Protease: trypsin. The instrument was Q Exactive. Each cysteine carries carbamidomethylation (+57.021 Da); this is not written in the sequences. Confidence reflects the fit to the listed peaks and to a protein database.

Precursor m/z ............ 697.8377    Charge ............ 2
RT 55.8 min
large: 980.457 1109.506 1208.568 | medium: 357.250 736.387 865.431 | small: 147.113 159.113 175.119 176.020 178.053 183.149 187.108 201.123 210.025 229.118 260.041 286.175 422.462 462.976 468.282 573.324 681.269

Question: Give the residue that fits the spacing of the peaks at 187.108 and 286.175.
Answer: The residue mass of valine (V) is 99.068, which matches the gap of 99.067.

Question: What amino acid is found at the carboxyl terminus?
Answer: Lysine, K.

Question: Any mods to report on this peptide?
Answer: No, nothing to report.

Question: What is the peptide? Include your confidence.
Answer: SVVEDEYSEPLK
Confidence: high
Other possibilities: none

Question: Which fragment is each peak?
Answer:
y1 147.113
a2 159.113
b2 187.108
internal VE-CO 201.123
internal VE 229.118
b3 286.175
y3 357.250
y4-H2O 468.282
y5 573.324
y6 736.387
y7 865.431
y8 980.457
y9 1109.506
y10 1208.568